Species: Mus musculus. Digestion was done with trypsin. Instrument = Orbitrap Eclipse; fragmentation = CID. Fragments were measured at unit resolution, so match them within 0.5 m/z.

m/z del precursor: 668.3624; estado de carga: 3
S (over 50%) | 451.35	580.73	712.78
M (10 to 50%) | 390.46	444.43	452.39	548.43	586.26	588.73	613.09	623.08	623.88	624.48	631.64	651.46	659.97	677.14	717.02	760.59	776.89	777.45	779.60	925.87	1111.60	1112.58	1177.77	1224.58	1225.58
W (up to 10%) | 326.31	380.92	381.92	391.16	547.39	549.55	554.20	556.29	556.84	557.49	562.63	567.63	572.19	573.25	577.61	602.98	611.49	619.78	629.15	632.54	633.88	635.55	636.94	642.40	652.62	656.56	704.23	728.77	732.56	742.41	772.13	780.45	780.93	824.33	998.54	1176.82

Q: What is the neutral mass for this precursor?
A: It is 2002.065 Da, since (m/z − 1.00728) × 3 gives that value.

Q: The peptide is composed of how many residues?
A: 11 residues in total.

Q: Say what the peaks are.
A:
390.46 b4^2+
451.35 y1
547.39 y6-18^2+
556.29 y6^2+
580.73 y2 or b2
613.09 y7^2+
712.78 y9^2+ or b9^2+
776.89 b10^2+ or y10^2+
779.60 b4
780.45 b4 isotope
1111.60 y6
1224.58 y7
1225.58 y7 isotope

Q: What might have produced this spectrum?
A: (tmtpro)-FQQAIDTWEEK(tmtpro)
Match confidence: high
Runners-up: none in contention

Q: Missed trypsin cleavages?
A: The peptide contains none.

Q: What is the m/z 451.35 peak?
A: m/z 451.35 is y1: the last residue (K), charge 1+.

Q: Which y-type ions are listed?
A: y1, y6 and y7.